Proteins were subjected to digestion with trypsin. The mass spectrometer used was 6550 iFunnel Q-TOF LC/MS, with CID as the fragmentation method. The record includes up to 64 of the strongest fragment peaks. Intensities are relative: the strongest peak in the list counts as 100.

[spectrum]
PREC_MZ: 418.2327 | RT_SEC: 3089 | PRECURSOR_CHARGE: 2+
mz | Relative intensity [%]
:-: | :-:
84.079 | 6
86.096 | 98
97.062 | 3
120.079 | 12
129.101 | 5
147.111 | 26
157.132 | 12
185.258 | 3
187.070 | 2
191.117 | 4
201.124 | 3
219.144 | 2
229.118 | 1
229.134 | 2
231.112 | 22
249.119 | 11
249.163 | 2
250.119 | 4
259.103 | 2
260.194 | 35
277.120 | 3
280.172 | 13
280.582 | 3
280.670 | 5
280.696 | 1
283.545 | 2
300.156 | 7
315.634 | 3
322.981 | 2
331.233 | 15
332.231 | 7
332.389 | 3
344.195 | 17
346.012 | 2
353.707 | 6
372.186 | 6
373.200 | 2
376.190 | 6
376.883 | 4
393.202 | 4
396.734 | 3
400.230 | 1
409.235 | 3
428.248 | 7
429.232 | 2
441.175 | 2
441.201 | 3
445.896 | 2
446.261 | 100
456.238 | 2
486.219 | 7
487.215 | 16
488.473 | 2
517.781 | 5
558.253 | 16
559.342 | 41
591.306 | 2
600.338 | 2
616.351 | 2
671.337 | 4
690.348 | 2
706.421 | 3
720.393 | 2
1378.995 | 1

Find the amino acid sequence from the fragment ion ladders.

The precursor appears at m/z 418.2327 with charge 2+; its neutral mass is 834.451 Da.

y ladder as read from the C-terminus, with water plus a proton (19.018) as the base:
y1 147.111: +128.093 = K
y2 260.194: +113.083 = L/I
y3 331.233: +71.039 = A
y4 446.261: +115.028 = D
y5 559.342: +113.081 = L/I
y6 706.421: +147.079 = F
How far from the last y ion to MH+? 129.04 = E

Peptide matched to the spectrum: EFLDALK, computed mass 834.449 Da. The mass differences alone cannot distinguish L from I.

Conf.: confident
What each peak is:
86.096 → Imm-L/I
120.079 → Imm-F
129.101 → y1-H2O
147.111 → y1
187.070 → internal-DA
201.124 → internal-LD-CO
229.118 → internal-LD
249.119 → a2
259.103 → b2-H2O
260.194 → y2
277.120 → b2
280.172 → y5++
300.156 → internal-LDA
331.233 → y3
353.707 → y6++
372.186 → b3-H2O
428.248 → y4-H2O
429.232 → y4-NH3
446.261 → y4
487.215 → b4-H2O
558.253 → b5-H2O
559.342 → y5
671.337 → b6-H2O
706.421 → y6